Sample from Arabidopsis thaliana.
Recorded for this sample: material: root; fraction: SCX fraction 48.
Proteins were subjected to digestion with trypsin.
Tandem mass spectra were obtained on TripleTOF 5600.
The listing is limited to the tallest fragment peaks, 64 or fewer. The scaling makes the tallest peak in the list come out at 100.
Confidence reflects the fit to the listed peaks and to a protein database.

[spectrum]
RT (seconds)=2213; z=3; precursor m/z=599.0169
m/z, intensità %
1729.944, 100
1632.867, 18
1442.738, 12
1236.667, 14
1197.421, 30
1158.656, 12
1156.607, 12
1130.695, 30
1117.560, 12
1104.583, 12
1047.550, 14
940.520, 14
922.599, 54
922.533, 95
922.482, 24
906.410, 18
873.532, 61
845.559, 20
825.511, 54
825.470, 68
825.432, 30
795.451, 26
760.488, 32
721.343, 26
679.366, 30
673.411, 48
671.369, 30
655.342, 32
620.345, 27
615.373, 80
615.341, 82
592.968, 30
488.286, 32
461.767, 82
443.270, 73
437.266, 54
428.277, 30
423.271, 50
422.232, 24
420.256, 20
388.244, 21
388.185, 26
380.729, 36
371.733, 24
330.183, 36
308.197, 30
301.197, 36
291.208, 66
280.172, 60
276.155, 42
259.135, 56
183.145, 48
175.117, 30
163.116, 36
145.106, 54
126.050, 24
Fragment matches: y1+ +R 175.117 | y5+ 615.341 | y7+ +PI 825.470 | y8+ +P 922.533 | y8++ 461.767 | b3+ +(itraq4)-K(itraq4)QQ 673.411 | b4++ +S 380.729 | b5+ +L 873.532 | b5++ 437.266 | y2-NH3+ 259.135 | y3-NH3+ 388.185
Peptide matches: {"(itraq4)-K(itraq4)QQSLPPIPLETR": "90%"}
Calculated monoisotopic mass: 1794.0607 Da; Precursor error: -17.7 ppm; Matched intensity: 30%; Observed mass: 1794.029 Da; Order taken from the database: K1-Q3, P7-I8, P9-T12